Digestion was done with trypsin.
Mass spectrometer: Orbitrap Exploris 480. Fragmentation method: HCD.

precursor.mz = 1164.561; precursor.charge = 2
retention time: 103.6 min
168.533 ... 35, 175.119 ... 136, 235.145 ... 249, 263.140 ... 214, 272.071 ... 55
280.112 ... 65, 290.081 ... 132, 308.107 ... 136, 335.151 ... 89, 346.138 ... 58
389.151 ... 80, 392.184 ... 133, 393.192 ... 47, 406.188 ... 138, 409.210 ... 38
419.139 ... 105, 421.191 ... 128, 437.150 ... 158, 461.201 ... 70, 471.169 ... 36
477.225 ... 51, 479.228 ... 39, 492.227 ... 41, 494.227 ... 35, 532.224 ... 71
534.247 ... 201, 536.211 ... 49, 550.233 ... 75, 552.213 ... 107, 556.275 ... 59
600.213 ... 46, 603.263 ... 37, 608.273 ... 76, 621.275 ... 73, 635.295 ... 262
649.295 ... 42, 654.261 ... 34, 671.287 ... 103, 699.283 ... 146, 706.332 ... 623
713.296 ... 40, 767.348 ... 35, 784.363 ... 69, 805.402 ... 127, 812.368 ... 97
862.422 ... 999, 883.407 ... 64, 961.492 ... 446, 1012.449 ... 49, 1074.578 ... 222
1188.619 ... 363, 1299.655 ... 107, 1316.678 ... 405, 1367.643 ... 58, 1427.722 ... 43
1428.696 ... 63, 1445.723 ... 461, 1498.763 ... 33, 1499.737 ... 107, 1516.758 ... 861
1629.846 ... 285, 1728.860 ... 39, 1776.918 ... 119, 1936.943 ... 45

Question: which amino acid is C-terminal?
That is arginine (R).

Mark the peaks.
{"y1": 175.119, "a2": 235.145, "b2": 263.140, "internal-EC(+57.02)-18": 272.071, "internal-C(+57.02)F-28": 280.112, "internal-EC(+57.02)": 290.081, "internal-C(+57.02)F": 308.107, "y2": 335.151, "internal-VEC(+57.02)": 389.151, "b3": 392.184, "y3": 406.188, "internal-EC(+57.02)F-18": 419.139, "internal-C(+57.02)FI": 421.191, "internal-EC(+57.02)F": 437.150, "y4": 477.225, "internal-C(+57.02)FIA": 492.227, "y5": 534.247, "internal-EC(+57.02)FI": 550.233, "b4": 552.213, "y6": 635.295, "a5": 671.287, "b5": 699.283, "y7": 706.332, "y8": 805.402, "b6": 812.368, "y9": 862.422, "b7": 883.407, "y10": 961.492, "b8": 1012.449, "y11": 1074.578, "y12": 1188.619, "y13-17": 1299.655, "y13": 1316.678, "b11": 1367.643, "y14-18": 1427.722, "y14-17": 1428.696, "y14": 1445.723, "y15-17": 1499.737, "y15": 1516.758, "y16": 1629.846, "y17": 1776.918, "y18": 1936.943}

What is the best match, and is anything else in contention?
  YVEC(+57.02)FIAEQNLVGVATGAAC(+57.02)R [very strong, 99%]

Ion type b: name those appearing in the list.
b2, b3, b4, b5, b6, b7, b8 and b11.

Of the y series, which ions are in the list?
y1, y2, y3, y4, y5, y6, y7, y8, y9, y10, y11, y12, y13, y14, y15, y16, y17 and y18.

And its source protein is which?
transketolase (692848, Q2F645), residues 359 to 379.